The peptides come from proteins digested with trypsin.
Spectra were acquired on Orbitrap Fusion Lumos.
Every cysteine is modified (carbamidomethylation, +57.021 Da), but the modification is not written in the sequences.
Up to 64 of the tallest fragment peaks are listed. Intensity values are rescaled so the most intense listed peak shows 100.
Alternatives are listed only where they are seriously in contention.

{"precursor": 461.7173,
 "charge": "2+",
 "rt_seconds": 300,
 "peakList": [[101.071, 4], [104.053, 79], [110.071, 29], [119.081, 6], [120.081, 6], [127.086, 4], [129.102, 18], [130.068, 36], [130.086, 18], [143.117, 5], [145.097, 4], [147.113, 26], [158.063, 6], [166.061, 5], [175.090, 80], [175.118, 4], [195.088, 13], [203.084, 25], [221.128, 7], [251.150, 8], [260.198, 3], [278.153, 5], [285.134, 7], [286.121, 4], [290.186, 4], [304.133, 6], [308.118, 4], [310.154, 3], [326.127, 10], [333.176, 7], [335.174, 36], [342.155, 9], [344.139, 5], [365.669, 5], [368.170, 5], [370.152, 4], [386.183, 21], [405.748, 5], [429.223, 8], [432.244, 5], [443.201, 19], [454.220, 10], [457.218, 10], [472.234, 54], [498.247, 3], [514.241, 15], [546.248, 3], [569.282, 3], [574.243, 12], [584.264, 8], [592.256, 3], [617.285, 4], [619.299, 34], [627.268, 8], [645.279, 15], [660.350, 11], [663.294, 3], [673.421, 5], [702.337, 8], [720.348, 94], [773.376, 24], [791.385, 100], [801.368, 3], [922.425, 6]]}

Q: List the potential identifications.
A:
#1 MATFHGMK (confidence 99%)

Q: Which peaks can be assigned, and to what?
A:
y1 147.113
y2 278.153
y3 335.174
y4 472.234
y5 619.299
y5^2+ 310.154
y6 720.348
y7 791.385
b2 203.084
b3 304.133
b6 645.279
y1-H2O 129.102
y1-NH3 130.086
y4-H2O 454.220
y6-H2O 702.337
y7-H2O 773.376
b3-H2O 286.121
b6-H2O 627.268
a2 175.090
a6 617.285
precursor 922.425
int(HG) 195.088
int(FH) 285.134
int(HGM) 326.127
int(FHG) 342.155
int(TFH-H2O) 368.170
int(TFH) 386.183
int(TFHG) 443.201
int(ATFH) 457.218
imm. M 104.053
imm. H 110.071
imm. F 120.081

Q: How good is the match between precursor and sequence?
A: The theoretical value, m/z 461.7173, yields a relative error of 0.0 ppm.

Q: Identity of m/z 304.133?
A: m/z 304.133 is due to b3, that is, the first 3 residues (MAT), charge 1+.